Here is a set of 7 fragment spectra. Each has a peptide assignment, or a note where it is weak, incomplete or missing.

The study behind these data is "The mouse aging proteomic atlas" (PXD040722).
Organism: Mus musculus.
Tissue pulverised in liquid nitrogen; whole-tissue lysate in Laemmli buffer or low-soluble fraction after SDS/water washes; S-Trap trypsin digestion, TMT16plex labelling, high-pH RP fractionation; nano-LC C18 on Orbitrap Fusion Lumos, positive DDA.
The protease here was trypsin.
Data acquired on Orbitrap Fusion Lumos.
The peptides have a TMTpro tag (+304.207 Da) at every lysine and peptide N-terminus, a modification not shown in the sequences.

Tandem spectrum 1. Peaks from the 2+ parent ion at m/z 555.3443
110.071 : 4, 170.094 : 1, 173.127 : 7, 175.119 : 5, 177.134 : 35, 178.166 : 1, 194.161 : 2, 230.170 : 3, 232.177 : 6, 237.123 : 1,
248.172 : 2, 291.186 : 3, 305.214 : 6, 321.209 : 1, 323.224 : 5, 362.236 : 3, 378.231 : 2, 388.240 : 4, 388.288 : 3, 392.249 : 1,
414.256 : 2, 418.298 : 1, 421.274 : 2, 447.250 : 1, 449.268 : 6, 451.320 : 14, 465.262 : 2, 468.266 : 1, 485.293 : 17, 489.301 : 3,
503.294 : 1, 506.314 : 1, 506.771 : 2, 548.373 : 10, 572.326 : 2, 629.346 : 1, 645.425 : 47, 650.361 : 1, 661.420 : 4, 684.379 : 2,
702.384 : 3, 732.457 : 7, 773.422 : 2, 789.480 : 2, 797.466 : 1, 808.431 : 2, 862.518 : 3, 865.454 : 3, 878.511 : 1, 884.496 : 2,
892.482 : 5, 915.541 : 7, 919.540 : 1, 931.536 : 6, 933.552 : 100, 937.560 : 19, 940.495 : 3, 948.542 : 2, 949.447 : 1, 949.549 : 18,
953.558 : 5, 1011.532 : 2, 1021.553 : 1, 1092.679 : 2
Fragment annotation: no ion series assigned
Sequence: unidentified
Measured neutral mass: 1108.674 Da

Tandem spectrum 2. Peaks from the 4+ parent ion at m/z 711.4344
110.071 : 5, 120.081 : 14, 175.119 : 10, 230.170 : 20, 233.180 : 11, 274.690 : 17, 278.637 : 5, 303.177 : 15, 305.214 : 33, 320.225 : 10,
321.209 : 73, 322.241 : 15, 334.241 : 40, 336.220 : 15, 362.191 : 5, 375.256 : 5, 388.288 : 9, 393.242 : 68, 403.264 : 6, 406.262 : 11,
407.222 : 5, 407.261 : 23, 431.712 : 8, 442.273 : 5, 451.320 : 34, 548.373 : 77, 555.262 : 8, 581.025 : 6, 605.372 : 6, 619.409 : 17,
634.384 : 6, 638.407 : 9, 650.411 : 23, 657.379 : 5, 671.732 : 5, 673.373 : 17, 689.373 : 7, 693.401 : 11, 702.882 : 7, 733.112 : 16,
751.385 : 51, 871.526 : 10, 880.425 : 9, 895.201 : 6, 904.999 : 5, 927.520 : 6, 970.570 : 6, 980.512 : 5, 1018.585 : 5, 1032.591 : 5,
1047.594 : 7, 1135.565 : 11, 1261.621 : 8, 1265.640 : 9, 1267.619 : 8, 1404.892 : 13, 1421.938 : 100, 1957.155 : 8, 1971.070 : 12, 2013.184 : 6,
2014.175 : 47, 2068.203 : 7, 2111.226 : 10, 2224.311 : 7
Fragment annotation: y1 (451.320), y2 (548.373), y2²⁺ (274.690), y3 (619.409), b10 (1957.155), b11 (2014.175), b12 (2111.226), b13 (2224.311), b10-NH3²⁺ (970.570), b12-NH3²⁺ (1047.594), whole tag (305.214)
Sequence: KVSKQEEASGGPLAPK, strong
Mods: only the fixed ones
Monoisotopic mass: 2841.7070 Da
Share of listed intensity explained: 25%
Cleavages seen: 6 of 15
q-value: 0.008
From protein: Vasodilator-stimulated phosphoprotein (Vasp, P70460)
Measured neutral mass: 2841.708 Da
Residues whose order the peaks leave open: K1-G10

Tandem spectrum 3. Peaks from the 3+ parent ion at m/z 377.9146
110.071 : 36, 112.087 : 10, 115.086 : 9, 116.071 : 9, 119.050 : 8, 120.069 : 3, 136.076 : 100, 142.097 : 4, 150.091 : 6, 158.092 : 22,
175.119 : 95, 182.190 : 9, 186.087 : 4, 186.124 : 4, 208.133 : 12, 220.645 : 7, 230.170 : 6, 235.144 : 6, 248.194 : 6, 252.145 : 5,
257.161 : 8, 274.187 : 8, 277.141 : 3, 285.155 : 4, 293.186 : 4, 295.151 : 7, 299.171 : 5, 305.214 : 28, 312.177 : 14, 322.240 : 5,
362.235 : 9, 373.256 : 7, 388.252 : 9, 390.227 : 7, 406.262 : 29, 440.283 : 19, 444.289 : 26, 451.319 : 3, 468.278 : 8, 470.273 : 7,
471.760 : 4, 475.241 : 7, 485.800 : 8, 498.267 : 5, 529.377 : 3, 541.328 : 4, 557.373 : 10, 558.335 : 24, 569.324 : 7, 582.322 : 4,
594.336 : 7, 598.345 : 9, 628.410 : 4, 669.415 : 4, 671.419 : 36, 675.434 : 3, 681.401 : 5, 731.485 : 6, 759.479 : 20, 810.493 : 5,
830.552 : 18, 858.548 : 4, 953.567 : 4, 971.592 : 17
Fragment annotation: y1 (175.119), y2 (274.187), y3 (373.256), y5 (558.335), y6 (671.419), b4 (759.479), b5 (858.548), y1-NH3 (158.092), y2-NH3 (257.161), y4-NH3 (470.273), b2-NH3 (557.373), b3-NH3 (628.410), a4 (731.485), a5 (830.552), int(ANV) (285.155), int(LAN) (299.171), imm. R-NH3 (112.087), whole tag (305.214)
Sequence: RLANVVR, strong
Mods: only the fixed ones
Monoisotopic mass: 1130.7209 Da
Share of listed intensity explained: 40%
Cleavages seen: 5 of 6
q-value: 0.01
Measured neutral mass: 1130.722 Da
Residues whose order the peaks leave open: A3-N4

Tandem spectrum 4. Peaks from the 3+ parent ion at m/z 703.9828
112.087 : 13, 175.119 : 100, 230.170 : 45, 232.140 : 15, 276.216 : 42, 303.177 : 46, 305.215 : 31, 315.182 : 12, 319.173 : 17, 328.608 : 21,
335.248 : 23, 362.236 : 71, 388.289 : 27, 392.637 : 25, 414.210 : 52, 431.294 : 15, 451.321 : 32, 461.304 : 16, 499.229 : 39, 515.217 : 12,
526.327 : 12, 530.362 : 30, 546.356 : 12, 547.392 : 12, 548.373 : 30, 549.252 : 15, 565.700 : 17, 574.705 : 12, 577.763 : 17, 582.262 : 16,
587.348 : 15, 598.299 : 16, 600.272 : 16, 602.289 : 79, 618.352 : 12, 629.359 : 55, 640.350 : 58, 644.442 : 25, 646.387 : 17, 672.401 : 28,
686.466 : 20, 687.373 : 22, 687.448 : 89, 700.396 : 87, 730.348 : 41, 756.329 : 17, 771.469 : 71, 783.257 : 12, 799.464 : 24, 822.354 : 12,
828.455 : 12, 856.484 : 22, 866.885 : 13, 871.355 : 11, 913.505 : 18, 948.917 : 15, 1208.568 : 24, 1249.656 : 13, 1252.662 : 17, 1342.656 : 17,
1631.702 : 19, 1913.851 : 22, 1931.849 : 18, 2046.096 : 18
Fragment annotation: no ion series assigned
Sequence: no reliable match
Measured neutral mass: 2108.927 Da

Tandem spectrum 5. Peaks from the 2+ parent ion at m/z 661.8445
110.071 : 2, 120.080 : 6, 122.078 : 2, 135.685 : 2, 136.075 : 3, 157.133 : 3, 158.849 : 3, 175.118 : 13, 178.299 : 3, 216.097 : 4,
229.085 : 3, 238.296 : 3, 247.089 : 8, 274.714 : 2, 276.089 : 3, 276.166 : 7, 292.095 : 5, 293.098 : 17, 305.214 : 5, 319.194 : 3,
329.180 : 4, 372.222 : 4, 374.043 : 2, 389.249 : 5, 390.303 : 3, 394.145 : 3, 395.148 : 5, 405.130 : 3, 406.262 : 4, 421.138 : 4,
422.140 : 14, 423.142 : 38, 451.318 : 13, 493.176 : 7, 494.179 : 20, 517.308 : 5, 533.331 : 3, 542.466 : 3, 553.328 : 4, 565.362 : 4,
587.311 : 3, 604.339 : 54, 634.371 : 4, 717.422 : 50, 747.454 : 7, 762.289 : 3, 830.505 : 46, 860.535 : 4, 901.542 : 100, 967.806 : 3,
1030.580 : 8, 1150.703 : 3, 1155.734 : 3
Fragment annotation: no ion series assigned
Sequence: none found
Measured neutral mass: 1321.674 Da

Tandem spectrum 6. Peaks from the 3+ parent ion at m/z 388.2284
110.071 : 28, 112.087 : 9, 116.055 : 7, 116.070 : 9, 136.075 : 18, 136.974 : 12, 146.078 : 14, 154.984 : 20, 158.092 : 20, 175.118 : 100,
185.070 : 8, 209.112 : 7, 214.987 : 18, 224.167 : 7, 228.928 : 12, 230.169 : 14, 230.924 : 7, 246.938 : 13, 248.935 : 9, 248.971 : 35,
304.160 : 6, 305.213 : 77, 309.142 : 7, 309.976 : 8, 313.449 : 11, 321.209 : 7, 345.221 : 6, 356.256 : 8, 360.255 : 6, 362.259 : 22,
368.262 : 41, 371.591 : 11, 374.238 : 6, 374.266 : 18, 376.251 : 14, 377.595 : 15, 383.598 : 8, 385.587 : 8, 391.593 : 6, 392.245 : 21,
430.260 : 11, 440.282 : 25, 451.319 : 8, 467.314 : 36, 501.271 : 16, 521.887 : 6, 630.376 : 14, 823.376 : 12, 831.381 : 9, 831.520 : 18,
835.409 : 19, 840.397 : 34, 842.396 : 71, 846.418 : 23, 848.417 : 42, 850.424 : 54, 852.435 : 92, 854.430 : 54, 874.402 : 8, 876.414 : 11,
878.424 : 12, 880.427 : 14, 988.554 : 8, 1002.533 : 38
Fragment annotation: no ion series assigned
Sequence: unassigned
Measured neutral mass: 1161.663 Da

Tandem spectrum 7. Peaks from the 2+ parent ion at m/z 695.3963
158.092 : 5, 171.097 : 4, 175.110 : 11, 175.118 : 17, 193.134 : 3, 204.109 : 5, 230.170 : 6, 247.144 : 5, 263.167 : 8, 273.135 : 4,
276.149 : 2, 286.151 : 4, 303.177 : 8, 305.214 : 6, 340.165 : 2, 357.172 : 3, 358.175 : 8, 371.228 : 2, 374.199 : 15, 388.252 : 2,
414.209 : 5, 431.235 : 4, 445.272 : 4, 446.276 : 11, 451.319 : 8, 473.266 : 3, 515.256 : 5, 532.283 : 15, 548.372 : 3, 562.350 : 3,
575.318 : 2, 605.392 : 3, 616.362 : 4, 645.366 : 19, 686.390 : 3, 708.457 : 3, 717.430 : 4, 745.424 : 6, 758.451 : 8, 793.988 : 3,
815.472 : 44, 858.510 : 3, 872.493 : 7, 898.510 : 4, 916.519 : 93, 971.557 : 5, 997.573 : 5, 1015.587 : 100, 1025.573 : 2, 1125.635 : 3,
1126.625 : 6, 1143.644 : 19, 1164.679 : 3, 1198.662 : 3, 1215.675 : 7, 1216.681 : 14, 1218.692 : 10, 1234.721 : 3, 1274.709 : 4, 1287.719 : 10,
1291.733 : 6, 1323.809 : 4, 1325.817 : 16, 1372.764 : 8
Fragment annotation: no ion series assigned
Sequence: not identified
Measured neutral mass: 1388.778 Da